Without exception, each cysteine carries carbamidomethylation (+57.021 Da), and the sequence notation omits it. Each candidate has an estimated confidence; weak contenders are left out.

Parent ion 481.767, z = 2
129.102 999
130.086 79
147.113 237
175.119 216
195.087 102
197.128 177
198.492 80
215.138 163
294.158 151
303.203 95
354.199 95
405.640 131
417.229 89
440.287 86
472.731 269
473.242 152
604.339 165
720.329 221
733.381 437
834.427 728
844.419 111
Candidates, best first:
1. KTESTLQR (0.99)
PTMs: none; Chemical formula: C39H71N13O15; Calculated monoisotopic mass: 961.5193 Da; Explained intensity: 35%; Precursor neutral mass: 961.519 Da
Peak labels:
834.427	y7
733.381	y6
175.119	y1
604.339	y5
294.158	y5-NH3^2

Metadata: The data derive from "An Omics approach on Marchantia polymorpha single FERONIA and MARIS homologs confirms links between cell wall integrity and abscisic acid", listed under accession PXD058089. This sample is of Marchantia polymorpha origin. Sample details: run type: fraction series; material: thallus with rhizoids; pooled conditions: Tak-1, Tak-2, Mpfer-1, Mpmri-1; extract: strong cation exchange fractionation; fraction: SCX fraction 7. For digestion, trypsin was used. Acquisition details: instrument Q Exactive Plus, fragmentation HCD.